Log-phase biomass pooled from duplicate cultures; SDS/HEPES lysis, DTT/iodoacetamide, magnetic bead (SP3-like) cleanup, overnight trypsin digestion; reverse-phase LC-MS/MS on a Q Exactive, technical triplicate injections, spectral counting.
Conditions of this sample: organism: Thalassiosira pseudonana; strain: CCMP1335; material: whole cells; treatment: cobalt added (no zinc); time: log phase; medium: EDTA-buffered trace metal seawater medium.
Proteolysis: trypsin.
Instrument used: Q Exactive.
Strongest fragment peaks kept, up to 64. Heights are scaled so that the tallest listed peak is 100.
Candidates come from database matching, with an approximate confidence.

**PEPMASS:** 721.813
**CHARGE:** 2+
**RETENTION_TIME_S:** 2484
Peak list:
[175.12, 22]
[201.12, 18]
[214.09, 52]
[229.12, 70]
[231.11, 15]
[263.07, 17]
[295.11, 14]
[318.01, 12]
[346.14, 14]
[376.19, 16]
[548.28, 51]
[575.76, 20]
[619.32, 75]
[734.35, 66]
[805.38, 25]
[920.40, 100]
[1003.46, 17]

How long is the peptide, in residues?
The peptide is 14 residues long.

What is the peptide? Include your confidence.
1) VEFM[+15.9949]DADAGTGTGR 99%

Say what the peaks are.
175.12 is y1, 201.12 is a2, 229.12 is b2, 263.07 is int M[+15.9949]D, 295.11 is int FM[+15.9949], 376.19 is b3, 548.28 is y6, 619.32 is y7, 734.35 is y8, 805.38 is y9, 920.40 is y10

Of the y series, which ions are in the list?
y1, y6, y7, y8, y9 and y10.